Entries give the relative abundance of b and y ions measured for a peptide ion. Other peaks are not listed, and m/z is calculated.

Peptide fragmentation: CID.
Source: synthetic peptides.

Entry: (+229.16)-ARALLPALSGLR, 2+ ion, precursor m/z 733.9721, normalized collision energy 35
288.203 (int. 3.80) y2
301.207 (int. 17.72) b1
308.692 (int. 1.27) y6^2+
345.224 (int. 15.19) y3
357.219 (int. 1.27) y7^2+
413.761 (int. 5.06) y8^2+
426.287 (int. 13.93) b6^2+
432.257 (int. 13.93) y4
457.308 (int. 31.64) b2
461.805 (int. 24.05) b7^2+
505.821 (int. 3.80) y10^2+
518.347 (int. 31.64) b8^2+
528.346 (int. 44.31) b3
545.341 (int. 18.98) y5
561.863 (int. 27.86) b9^2+
583.872 (int. 13.93) y11^2+
590.374 (int. 100.00) b10^2+
616.378 (int. 20.25) y6
641.430 (int. 21.52) b4
646.916 (int. 64.55) b11^2+
713.430 (int. 96.19) y7
754.514 (int. 48.10) b5
826.515 (int. 21.52) y8
851.566 (int. 6.33) b6
922.604 (int. 24.05) b7
939.599 (int. 34.18) y9
1010.636 (int. 89.89) y10
1035.688 (int. 43.04) b8
1122.720 (int. 18.98) b9
1166.737 (int. 5.06) y11
1179.741 (int. 31.64) b10
1292.825 (int. 79.74) b11

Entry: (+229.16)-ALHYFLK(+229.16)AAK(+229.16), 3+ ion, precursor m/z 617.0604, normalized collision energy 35
188.642 (int. 5.00) y1^2+
276.179 (int. 10.00) b3^2+
301.207 (int. 33.01) b1
357.710 (int. 5.00) b4^2+
376.276 (int. 39.99) y1
414.291 (int. 48.00) b2
431.245 (int. 18.99) b5^2+
438.308 (int. 37.99) y4^2+
447.313 (int. 39.99) y2
494.850 (int. 50.00) y5^2+
518.350 (int. 64.01) y3
551.350 (int. 49.00) b3
568.384 (int. 70.02) y6^2+
649.915 (int. 100.00) y7^2+
666.416 (int. 99.02) b7^2+
701.934 (int. 54.98) b8^2+
714.414 (int. 18.99) b4
718.445 (int. 68.99) y8^2+
737.453 (int. 49.00) b9^2+
774.987 (int. 50.00) y9^2+
861.482 (int. 24.00) b5
875.608 (int. 18.01) y4
974.566 (int. 13.00) b6
988.692 (int. 5.00) y5
1135.760 (int. 5.00) y6
1331.824 (int. 1.00) b7

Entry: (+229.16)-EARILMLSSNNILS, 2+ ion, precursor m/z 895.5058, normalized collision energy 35
359.213 (int. 3.00) b1
528.826 (int. 2.00) b7^2+
572.341 (int. 1.00) b8^2+
586.351 (int. 2.00) b3
615.858 (int. 2.00) b9^2+
672.879 (int. 12.00) b10^2+
699.435 (int. 3.00) b4
716.403 (int. 6.00) y13^2+
729.900 (int. 81.98) b11^2+
734.368 (int. 1.00) y7
786.443 (int. 100.00) b12^2+
812.519 (int. 7.00) b5
842.984 (int. 43.99) b13^2+
847.452 (int. 1.00) y8
943.560 (int. 7.00) b6
1056.644 (int. 12.00) b7
1143.676 (int. 4.00) b8
1230.708 (int. 2.00) b9
1344.751 (int. 3.00) b10
1431.799 (int. 4.00) y13
1458.794 (int. 3.00) b11
1571.878 (int. 2.00) b12

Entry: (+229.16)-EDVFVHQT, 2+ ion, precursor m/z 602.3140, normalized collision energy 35
248.124 (int. 4.00) y2
385.183 (int. 9.00) y3
474.240 (int. 7.00) b2
478.756 (int. 33.01) b6^2+
484.251 (int. 2.00) y4
542.785 (int. 100.00) b7^2+
573.308 (int. 9.00) b3
631.320 (int. 2.00) y5
720.377 (int. 9.00) b4
730.388 (int. 5.00) y6
819.445 (int. 40.99) b5
956.504 (int. 22.00) b6

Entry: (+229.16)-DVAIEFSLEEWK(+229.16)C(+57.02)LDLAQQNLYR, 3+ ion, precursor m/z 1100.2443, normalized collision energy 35
345.197 (int. 8.54) b1
444.266 (int. 8.54) b2
503.277 (int. 1.22) y8^2+
515.303 (int. 14.64) b3
560.791 (int. 18.30) y9^2+
565.309 (int. 3.66) y4
628.387 (int. 13.42) b4
693.368 (int. 3.66) y5
697.348 (int. 2.44) y11^2+
757.429 (int. 20.73) b5
821.426 (int. 4.88) y6
875.977 (int. 7.32) y12^2+
892.464 (int. 9.75) y7
904.498 (int. 12.19) b6
953.522 (int. 23.17) b12^2+
969.017 (int. 100.00) y13^2+
991.530 (int. 9.75) b7
1005.548 (int. 62.21) y8
1033.538 (int. 28.05) y14^2+
1104.614 (int. 3.66) b8
1120.575 (int. 10.97) y9
1147.593 (int. 71.97) b15^2+
1154.601 (int. 6.10) y16^2+
1198.118 (int. 6.10) y17^2+
1204.135 (int. 14.64) b16^2+
1233.656 (int. 17.08) y10
1239.653 (int. 15.86) b17^2+
1271.652 (int. 19.51) y18^2+
1303.682 (int. 6.10) b18^2+
1336.173 (int. 18.30) y19^2+
1362.699 (int. 10.97) b10
1367.712 (int. 6.10) b19^2+
1392.715 (int. 12.19) y20^2+
1393.689 (int. 13.42) y11
1424.733 (int. 3.66) b20^2+
1428.234 (int. 9.75) y21^2+
1477.768 (int. 12.19) y22^2+
1481.275 (int. 4.88) b21^2+
1548.778 (int. 2.44) b11
1562.807 (int. 10.97) b22^2+
1750.947 (int. 3.66) y12
1906.036 (int. 1.22) b12

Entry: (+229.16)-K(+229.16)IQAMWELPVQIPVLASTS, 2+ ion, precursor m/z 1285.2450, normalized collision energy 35
587.428 (int. 5.00) b1
674.372 (int. 37.99) y7
700.512 (int. 4.00) b2
778.457 (int. 3.00) b9^2+
787.456 (int. 4.00) y8
827.991 (int. 9.00) b10^2+
828.571 (int. 14.00) b3
892.021 (int. 39.99) b11^2+
899.608 (int. 8.00) b4
915.515 (int. 1.00) y9
948.563 (int. 79.00) b12^2+
997.089 (int. 2.00) b13^2+
1030.648 (int. 17.00) b5
1046.623 (int. 6.00) b14^2+
1103.165 (int. 6.00) b15^2+
1111.636 (int. 14.00) y11
1138.684 (int. 5.00) b16^2+
1182.200 (int. 1.00) b17^2+
1216.728 (int. 12.00) b6
1224.720 (int. 6.00) y12
1345.770 (int. 50.00) b7
1458.854 (int. 100.00) b8
1539.842 (int. 1.00) y14
1555.907 (int. 2.00) b9
1654.975 (int. 17.00) b10
1783.034 (int. 17.00) b11
1896.118 (int. 54.00) b12

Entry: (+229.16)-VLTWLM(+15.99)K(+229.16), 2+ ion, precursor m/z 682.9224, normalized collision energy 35
329.239 (int. 100.00) b1
376.276 (int. 45.00) y1
442.323 (int. 93.99) b2
523.311 (int. 50.00) y2
543.370 (int. 75.00) b3
636.395 (int. 54.00) y3
729.450 (int. 42.99) b4
822.474 (int. 54.98) y4
842.534 (int. 73.00) b5
923.522 (int. 85.01) y5
989.569 (int. 21.00) b6
1036.606 (int. 89.99) y6

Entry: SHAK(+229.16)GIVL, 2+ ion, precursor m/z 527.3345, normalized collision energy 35
225.098 (int. 5.00) b2
231.170 (int. 1.00) y2
296.135 (int. 2.00) b3
327.200 (int. 4.00) b4^2+
355.711 (int. 5.00) b5^2+
412.253 (int. 77.98) b6^2+
415.289 (int. 1.00) y6^2+
461.787 (int. 100.00) b7^2+
653.393 (int. 2.00) b4
758.534 (int. 3.00) y5
823.499 (int. 2.00) b6
829.571 (int. 9.00) y6

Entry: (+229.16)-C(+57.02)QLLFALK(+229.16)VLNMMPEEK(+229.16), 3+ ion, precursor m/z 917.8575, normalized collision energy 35
376.276 (int. 39.99) y1
390.201 (int. 6.67) b1
505.318 (int. 13.33) y2
518.259 (int. 11.11) b2
554.272 (int. 4.44) y7^2+
631.344 (int. 20.00) b3
634.361 (int. 6.67) y3
660.349 (int. 6.67) y9^2+
716.941 (int. 88.87) b8^2+
731.414 (int. 93.31) y4
744.428 (int. 28.88) b4
766.475 (int. 60.01) b9^2+
823.017 (int. 77.78) b10^2+
838.978 (int. 26.66) y10^2+
862.454 (int. 71.09) y5
880.039 (int. 100.00) b11^2+
891.496 (int. 22.22) b5
895.520 (int. 20.00) y11^2+
931.038 (int. 11.11) y12^2+
945.559 (int. 97.75) b12^2+
962.533 (int. 24.44) b6
993.495 (int. 15.55) y6
1004.572 (int. 15.55) y13^2+
1011.079 (int. 73.34) b13^2+
1059.606 (int. 4.44) b14^2+
1061.115 (int. 20.00) y14^2+
1075.617 (int. 6.67) b7
1107.538 (int. 28.88) y7
1117.656 (int. 17.77) y15^2+
1124.127 (int. 15.55) b15^2+
1181.686 (int. 6.67) y16^2+
1188.648 (int. 13.33) b16^2+
1220.622 (int. 28.88) y8
1319.690 (int. 15.55) y9
1531.943 (int. 2.22) b9
1645.028 (int. 4.44) b10
1676.948 (int. 8.89) y10